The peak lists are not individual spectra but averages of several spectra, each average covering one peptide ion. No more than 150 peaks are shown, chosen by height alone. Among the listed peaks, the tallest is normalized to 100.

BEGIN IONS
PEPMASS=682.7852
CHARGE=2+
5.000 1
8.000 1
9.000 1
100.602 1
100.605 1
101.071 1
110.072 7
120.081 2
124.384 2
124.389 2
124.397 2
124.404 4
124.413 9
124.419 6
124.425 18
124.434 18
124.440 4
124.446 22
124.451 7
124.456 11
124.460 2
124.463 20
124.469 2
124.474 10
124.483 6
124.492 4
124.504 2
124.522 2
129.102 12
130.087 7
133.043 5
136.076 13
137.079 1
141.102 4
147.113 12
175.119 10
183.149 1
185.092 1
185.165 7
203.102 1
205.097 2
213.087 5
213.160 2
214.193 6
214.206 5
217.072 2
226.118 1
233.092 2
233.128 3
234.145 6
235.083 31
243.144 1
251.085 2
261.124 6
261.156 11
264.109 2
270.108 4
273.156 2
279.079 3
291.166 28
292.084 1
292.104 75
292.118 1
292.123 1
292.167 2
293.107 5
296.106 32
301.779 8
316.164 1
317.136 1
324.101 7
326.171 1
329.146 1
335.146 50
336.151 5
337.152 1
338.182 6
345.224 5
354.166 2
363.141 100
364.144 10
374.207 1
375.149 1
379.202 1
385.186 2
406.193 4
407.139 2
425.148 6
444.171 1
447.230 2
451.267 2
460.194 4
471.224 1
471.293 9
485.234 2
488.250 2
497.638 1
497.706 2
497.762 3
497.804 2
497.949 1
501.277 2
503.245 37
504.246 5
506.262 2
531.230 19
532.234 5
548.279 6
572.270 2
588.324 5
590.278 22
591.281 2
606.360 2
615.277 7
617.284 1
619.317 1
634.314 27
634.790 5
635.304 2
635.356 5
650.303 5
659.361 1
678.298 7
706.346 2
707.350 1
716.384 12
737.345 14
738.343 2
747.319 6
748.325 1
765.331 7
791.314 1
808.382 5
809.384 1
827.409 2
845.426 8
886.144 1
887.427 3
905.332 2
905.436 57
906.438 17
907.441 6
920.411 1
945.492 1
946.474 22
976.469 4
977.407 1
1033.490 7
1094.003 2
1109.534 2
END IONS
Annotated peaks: 147.11 [y1], 234.15 [y2], 291.17 [y3], 406.19 [y4], 503.25 [y5], 590.28 [y6], 737.35 [y7], 808.38 [y8], 905.44 [y9], 976.47 [y10], 1033.49 [y11], 129.10 [y1-H2O], 130.09 [y1-NH3], 273.16 [y3-H2O], 485.23 [y5-H2O], 572.27 [y6-H2O], 887.43 [y9-H2O], 226.12 [int. GAP], 270.11 [int. PDG], 316.16 [int. PAF], 615.28 [int. PAFSPD], 110.07 [H immonium], 120.08 [F immonium], 504.25 [y5 isotope], 591.28 [y6 isotope], 738.34 [y7 isotope], 809.38 [y8 isotope], 906.44 [y9 isotope], 907.44 [y9 2nd isotope]
Peptide call: H[+79.9663]NGAPAFSPDGSK (0.99)
Mods: phosphorylation on H1 | Chemical formula: C55H82N17O22P | Bonds covered: 11 of 12 | Protein: Tol-Pal system protein TolB (tolB, P0A855) | Organism: Escherichia coli

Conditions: Derived from Escherichia coli. Fragmentation was done with HCD.